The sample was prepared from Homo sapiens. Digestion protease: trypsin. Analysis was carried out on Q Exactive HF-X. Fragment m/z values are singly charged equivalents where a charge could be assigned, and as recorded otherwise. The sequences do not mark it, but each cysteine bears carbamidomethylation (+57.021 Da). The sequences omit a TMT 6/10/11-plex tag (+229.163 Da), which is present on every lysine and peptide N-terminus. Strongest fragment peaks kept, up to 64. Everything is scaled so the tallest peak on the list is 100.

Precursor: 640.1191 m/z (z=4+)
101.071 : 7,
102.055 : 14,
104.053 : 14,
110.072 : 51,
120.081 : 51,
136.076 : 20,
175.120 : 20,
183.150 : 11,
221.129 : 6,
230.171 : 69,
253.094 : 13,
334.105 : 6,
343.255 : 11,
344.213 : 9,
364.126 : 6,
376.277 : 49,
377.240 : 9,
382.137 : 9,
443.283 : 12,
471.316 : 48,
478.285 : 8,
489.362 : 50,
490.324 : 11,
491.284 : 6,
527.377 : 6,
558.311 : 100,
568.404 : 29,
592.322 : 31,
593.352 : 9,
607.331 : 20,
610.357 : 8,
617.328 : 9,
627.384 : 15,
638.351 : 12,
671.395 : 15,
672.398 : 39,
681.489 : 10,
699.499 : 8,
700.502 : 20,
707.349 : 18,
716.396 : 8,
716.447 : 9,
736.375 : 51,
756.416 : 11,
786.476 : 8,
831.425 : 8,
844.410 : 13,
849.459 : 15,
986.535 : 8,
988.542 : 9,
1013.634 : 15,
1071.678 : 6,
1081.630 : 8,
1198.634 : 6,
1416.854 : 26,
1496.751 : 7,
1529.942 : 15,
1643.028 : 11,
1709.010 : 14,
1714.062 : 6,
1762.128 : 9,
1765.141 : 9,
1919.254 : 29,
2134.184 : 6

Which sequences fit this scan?
FTEEIPLKILAHN[+0.9840]NFVGR (secure, 98%)

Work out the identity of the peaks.
175.120 [y1], 592.322 [y5], 707.349 [y6], 844.410 [y7], 1709.010 [y13], 377.240 [b1], 478.285 [b2], 607.331 [b3], 736.375 [b4], 849.459 [b5], 1416.854 [b8], 1529.942 [b9], 1643.028 [b10], 1714.062 [b11], 568.404 [PLK internal], 681.489 [IPLK internal], 102.055 [imm(E)], 110.072 [imm(H)], 120.081 [imm(F)], 230.171 [cleaved tag]

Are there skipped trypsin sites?
The enzyme failed to cut after K8, giving a count of 1.

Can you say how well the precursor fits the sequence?
The theoretical value, m/z 640.1190, yields a relative error of +0.1 ppm.